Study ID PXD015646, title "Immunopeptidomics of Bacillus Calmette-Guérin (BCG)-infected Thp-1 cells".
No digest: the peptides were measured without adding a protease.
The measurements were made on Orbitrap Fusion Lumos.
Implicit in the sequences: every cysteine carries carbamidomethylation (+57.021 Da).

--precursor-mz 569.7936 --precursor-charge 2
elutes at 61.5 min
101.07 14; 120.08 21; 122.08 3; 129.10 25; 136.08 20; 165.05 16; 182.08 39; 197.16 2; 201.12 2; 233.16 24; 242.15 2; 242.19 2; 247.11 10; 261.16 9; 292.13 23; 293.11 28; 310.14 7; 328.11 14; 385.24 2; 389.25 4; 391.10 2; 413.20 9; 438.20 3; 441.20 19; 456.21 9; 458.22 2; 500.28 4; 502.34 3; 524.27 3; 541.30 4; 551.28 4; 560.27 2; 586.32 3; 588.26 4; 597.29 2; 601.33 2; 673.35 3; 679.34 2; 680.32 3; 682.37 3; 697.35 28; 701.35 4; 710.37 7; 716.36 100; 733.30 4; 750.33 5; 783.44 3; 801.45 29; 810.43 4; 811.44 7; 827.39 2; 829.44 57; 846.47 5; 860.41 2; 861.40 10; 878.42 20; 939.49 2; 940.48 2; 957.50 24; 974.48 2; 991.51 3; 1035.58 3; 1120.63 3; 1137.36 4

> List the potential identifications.
FLKPDDIQY
Confidence: 99%

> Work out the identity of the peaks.
  182.08 y1 +Y
  310.14 y2 +Q
  750.33 y6
  878.42 y7 +K
  991.51 y8 +L
  261.16 b2 +FL
  389.25 b3 +K
  601.33 b5 +PD
  716.36 b6 +D
  829.44 b7 +I
  957.50 b8 +Q
  292.13 y2-H2O
  293.11 y2-NH3
  733.30 y6-NH3
  860.41 y7-H2O
  861.40 y7-NH3
  974.48 y8-NH3
  811.44 b7-H2O
  939.49 b8-H2O
  940.48 b8-NH3
  233.16 a2
  801.45 a7
  242.15 int(IQ)
  242.19 int(LK)
  328.11 int(PDD)
  441.20 int(PDDI)
  456.21 int(KPDD)
  101.07 immonium Q
  120.08 immonium F
  136.08 immonium Y